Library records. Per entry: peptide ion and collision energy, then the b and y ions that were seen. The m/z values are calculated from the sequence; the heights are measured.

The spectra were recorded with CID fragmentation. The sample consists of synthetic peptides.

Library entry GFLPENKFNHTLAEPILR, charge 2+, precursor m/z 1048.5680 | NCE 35
401.287	1	y3
415.234	1	b4
498.340	30	y4
525.309	2	y9++
544.277	1	b5
582.330	2	y10++
592.796	1	b10++
627.382	10	y5
655.864	1	y11++
658.320	6	b6
698.420	16	y6
735.380	1	b13++
776.933	16	y13++
786.414	6	b7
811.504	13	y7
841.455	1	y14++
848.428	2	b15++
889.981	100	y15++
912.551	19	y8
933.483	8	b8
946.523	21	y16++
961.512	4	b17++
1020.057	11	y17++
1163.653	14	y10
1184.585	6	b10
1285.632	6	b11
1310.722	25	y11
1398.716	7	b12
1438.817	3	y12
1469.754	6	b13
1552.859	3	y13
1598.796	18	b14
1681.902	1	y14
1695.849	1	b15
1778.955	7	y15
1808.933	1	b16
1922.017	4	b17

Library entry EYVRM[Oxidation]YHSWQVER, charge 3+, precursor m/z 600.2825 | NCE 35
175.119	6	y1
202.119	1	y3++
266.148	2	y4++
293.113	2	b2
304.162	5	y2
348.163	1	b5++
359.188	2	y5++
392.182	1	b3
402.704	3	y6++
403.230	15	y3
429.694	1	b6++
471.233	11	y7++
498.224	38	b7++
531.289	33	y4
541.740	20	b8++
548.283	5	b4
552.765	7	y8++
626.282	11	y9++
634.779	5	b9++
695.318	5	b5
698.809	6	b10++
704.333	8	y10++
717.368	49	y5
748.343	9	b11++
753.867	14	y11++
804.400	100	y6
812.864	20	b12++
835.399	2	y12++
858.381	11	b6
941.459	6	y7
995.440	6	b7
1082.472	1	b8
1104.522	1	y8
1251.557	1	y9
1268.552	1	b9
1396.610	1	b10

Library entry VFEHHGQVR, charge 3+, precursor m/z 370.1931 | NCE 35
201.627	1	y3++
247.144	15	b2
257.126	1	b4++
274.187	1	y2
298.667	1	y5++
354.167	1	b6++
376.187	1	b3
402.246	1	y3
431.718	100	y7++
459.267	14	y4
467.730	1	b8++
513.246	1	b4
596.326	14	y5
650.305	1	b5
707.326	1	b6
733.385	1	y6
835.385	1	b7
862.428	1	y7
934.453	1	b8

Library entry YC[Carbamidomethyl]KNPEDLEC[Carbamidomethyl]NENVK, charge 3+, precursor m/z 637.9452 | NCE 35
245.137	1	y4++
246.181	3	y2
302.158	1	y5++
324.101	27	b2
360.224	8	y3
396.671	26	b6++
446.695	12	y7++
452.196	5	b3
454.184	51	b7++
489.267	10	y4
503.237	18	y8++
510.726	41	b8++
560.751	16	y9++
566.239	40	b4
575.248	66	b9++
603.310	32	y5
655.263	14	b10++
663.292	1	b5
673.798	33	y11++
730.820	6	y12++
763.340	100	y6
776.806	5	b12++
792.334	15	b6
794.867	98	y13++
833.827	9	b13++
874.883	36	y14++
883.361	33	b14++
892.383	66	y7
907.361	20	b7
1005.467	17	y8
1020.445	12	b8
1120.494	17	y9
1149.488	8	b9
1309.519	1	b10
1346.589	1	y11

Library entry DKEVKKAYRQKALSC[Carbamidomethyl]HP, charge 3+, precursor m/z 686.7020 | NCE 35
207.084	1	y3++
244.129	3	b2
253.130	3	y2
307.142	1	y5++
373.172	6	b3
413.160	2	y3
472.240	7	b4
500.192	4	y4
548.788	7	y9++
559.819	3	b9++
600.335	20	b5
613.276	12	y5
623.849	12	b10++
630.319	13	y10++
665.838	25	y11++
728.430	5	b6
729.885	17	y12++
793.933	25	y13++
812.408	1	y7
823.473	1	b14++
843.467	34	y14++
903.488	21	b15++
907.988	26	y15++
940.467	1	y8
972.018	100	b16++
972.036	100	y16++
1096.568	2	y9
1330.668	1	y11
1445.822	1	b12

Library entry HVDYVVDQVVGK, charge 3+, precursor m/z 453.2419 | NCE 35
119.071	1	b2++
147.113	7	y1
152.105	1	y3++
204.134	23	y2
237.135	3	b2
258.116	4	b4++
303.203	17	y3
307.650	27	b5++
323.182	14	y6++
352.162	11	b3
357.184	47	b6++
372.716	73	y7++
402.271	19	y4
422.250	16	y8++
478.727	8	b8++
503.782	9	y9++
515.225	42	b4
528.261	75	b9++
530.330	16	y5
561.295	5	y10++
577.796	100	b10++
606.306	19	b11++
614.293	92	b5
645.357	72	y6
713.362	14	b6
744.425	42	y7
828.389	1	b7
843.493	1	y8
956.447	2	b8
1055.516	3	b9

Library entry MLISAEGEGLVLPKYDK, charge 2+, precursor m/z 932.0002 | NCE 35
262.140	1	y2
358.216	2	b3
425.203	12	y3
445.248	3	b4
488.297	1	y8++
516.285	1	b5
553.298	5	y4
581.329	1	y10++
645.328	4	b6
650.351	100	y5
674.361	2	y12++
702.349	3	b7
709.880	5	y13++
753.396	20	y14++
763.435	52	y6
801.434	3	b15++
809.938	26	y15++
831.392	7	b8
862.503	27	y7
866.480	5	y16++
888.413	10	b9
975.587	7	y8
1001.497	11	b10
1032.609	36	y9
1100.566	30	b11
1161.651	9	y10
1213.650	22	b12
1218.673	41	y11
1310.702	1	b13
1347.715	24	y12
1418.753	11	y13
1438.797	1	b14
1505.785	20	y14
1601.861	7	b15
1618.869	3	y15
1716.888	6	b16
1731.953	1	y16

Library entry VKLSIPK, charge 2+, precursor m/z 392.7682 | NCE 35
147.113	2	y1
222.644	1	y4++
228.171	15	b2
244.166	15	y2
271.189	1	b5++
279.186	1	y5++
319.715	1	b6++
341.255	4	b3
343.234	21	y6++
357.250	2	y3
428.287	1	b4
444.282	12	y4
541.371	9	b5
557.366	100	y5
638.424	2	b6
685.461	6	y6

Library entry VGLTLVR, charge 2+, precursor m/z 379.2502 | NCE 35
157.097	22	b2
175.119	10	y1
244.663	1	y4++
270.181	25	b3
274.187	22	y2
301.205	35	y5++
329.716	1	y6++
387.271	37	y3
484.313	9	b5
488.319	100	y4
583.381	7	b6
601.403	54	y5
658.425	51	y6

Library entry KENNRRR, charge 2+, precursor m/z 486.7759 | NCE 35
175.119	32	y1
258.145	9	b2
301.186	1	y4++
331.220	3	y2
358.207	6	y5++
372.188	30	b3
399.720	13	b6++
601.364	100	y4
642.332	3	b5
715.407	22	y5
798.433	12	b6
844.450	7	y6

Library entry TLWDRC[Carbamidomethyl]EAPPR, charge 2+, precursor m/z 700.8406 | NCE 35
215.139	1	b2
272.172	6	y2
285.156	4	y5++
365.171	1	y6++
369.224	22	y3
401.218	3	b3
440.262	79	y4
443.222	100	y7++
481.213	1	b7++
500.735	4	y8++
516.245	2	b4
516.732	2	b8++
565.258	2	b9++
569.304	6	y5
593.775	8	y9++
613.785	2	b10++
672.346	19	b5
729.335	16	y6
832.377	4	b6
885.436	2	y7
961.420	79	b7
1000.463	3	y8
1032.457	43	b8
1129.510	3	b9
1186.542	1	y9
1226.562	4	b10